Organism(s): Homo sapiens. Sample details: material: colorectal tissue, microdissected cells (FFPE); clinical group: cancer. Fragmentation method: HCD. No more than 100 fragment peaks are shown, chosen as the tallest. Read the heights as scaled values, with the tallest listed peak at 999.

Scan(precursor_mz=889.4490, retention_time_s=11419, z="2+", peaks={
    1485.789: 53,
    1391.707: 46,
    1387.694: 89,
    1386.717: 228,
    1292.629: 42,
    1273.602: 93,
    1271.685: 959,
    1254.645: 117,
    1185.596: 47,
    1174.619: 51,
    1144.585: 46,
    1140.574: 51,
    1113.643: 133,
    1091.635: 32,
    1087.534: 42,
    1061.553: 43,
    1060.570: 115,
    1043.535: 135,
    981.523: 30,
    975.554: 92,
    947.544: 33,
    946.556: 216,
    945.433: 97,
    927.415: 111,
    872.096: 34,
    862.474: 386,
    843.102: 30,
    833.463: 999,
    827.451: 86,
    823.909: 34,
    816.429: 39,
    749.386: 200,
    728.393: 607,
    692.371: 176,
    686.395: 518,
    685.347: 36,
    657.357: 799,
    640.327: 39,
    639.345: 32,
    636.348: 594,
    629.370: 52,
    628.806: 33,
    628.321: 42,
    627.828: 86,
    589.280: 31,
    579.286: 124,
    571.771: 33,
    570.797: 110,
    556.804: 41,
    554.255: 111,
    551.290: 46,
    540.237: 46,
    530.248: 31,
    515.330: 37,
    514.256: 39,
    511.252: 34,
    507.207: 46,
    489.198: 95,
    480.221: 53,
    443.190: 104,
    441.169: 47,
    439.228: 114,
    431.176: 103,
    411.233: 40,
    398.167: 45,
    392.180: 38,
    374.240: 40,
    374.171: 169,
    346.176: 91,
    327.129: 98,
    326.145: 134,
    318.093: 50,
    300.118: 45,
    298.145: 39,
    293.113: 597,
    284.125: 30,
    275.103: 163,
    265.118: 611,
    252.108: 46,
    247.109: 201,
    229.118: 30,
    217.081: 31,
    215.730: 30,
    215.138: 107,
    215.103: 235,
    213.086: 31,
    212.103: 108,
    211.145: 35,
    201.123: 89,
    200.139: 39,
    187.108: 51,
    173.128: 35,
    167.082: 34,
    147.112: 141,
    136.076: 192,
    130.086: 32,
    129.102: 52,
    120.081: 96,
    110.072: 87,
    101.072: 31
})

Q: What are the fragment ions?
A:
- y4, 515.330
- y5 +N, 629.370
- y6 +G, 686.395
- y7 +F, 833.463
- y8 +I, 946.556
- y9 +N, 1060.570
- y10 +N, 1174.619
- y11 +P, 1271.685
- y11++, 636.348
- y12 +D, 1386.717
- y13 +V, 1485.789
- b2 +EY, 293.113
- b3 +V, 392.180
- b4 +D, 507.207
- b8, 945.433
- b14++, 823.909
- y7-NH3, 816.429
- y11-NH3, 1254.645
- y11-NH3++, 627.828
- y12-NH3++, 685.347
- b2-H2O, 275.103
- b3-H2O, 374.171
- b4-H2O, 489.198
- b8-H2O, 927.415
- a2, 265.118
- int(VD-CO), 187.108
- int(PN), 212.103
- int(DP), 213.086
- int(VD), 215.103
- int(PNN), 326.145
- int(DPN), 327.129
- int(PNNI), 439.228
- F immonium, 120.081
- Y immonium, 136.076

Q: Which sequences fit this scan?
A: EYVDPNNIFGNRNLL, probability 99%

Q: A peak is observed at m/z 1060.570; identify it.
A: The peak at m/z 1060.570 belongs to y9, i.e. the last 9 residues (NIFGNRNLL), charge 1+.

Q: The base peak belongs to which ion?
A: m/z: 833.463 | Ion: y7 | Description: the last 7 residues (FGNRNLL), charge 1+